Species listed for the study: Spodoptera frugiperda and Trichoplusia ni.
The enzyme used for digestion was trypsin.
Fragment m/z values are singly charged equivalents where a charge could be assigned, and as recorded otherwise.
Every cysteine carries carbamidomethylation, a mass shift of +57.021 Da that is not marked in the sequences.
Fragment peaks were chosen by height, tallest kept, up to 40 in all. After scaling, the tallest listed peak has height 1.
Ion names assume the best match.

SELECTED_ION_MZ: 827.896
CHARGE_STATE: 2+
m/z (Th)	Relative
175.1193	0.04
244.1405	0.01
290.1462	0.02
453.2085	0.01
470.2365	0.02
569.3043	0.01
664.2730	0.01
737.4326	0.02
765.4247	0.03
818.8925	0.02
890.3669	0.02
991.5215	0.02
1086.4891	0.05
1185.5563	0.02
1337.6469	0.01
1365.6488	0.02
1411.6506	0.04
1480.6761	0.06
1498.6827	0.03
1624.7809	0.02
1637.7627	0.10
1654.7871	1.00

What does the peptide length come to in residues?
14 residues.

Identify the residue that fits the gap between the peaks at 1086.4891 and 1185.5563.
Between the peaks lies a gap of 99.0672, matching valine (V), for which the residue mass is 99.0684.

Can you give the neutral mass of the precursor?
With 1.00728 as the proton mass, (m/z − 1.00728) × 2 = 1653.777 Da.

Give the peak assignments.
175.1193 = y1; 290.1462 = y2; 664.2730 = y5; 890.3669 = y7; 1086.4891 = y9; 1185.5563 = y10; 1411.6506 = y12; 1498.6827 = y13; 244.1405 = b2; 470.2365 = b4; 569.3043 = b5; 765.4247 = b7; 991.5215 = b9; 1365.6488 = b12; 1480.6761 = b13; 453.2085 = b4-NH3; 737.4326 = a7; 1337.6469 = a12; 818.8925 = parent-H2O++; 1654.7871 = parent

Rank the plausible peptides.
RSPEVPVPEMNEDR - 99%